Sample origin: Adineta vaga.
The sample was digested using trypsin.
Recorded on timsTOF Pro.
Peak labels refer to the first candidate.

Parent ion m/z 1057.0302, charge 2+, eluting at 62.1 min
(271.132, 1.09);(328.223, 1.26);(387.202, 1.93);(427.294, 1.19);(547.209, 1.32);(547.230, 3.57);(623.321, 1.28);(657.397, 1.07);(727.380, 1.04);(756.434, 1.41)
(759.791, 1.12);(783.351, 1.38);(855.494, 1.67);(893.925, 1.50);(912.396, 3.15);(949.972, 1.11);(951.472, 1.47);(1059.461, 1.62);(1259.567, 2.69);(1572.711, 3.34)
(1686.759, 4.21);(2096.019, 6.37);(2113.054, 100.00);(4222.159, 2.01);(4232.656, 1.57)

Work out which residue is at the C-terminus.
Arginine, R.

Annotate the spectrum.
387.202 is y3, 547.230 is y4, 783.351 is y6, 912.396 is y7, 1059.461 is y8, 1572.711 is y14, 1686.759 is y15, 949.972 is y17²⁺, 328.223 is b3, 427.294 is b4, 756.434 is b8, 855.494 is b9, 2113.054 is parent

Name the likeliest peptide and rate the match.
  TILVNGSAVQAFEHVC(cam)PDR	near certain, 99%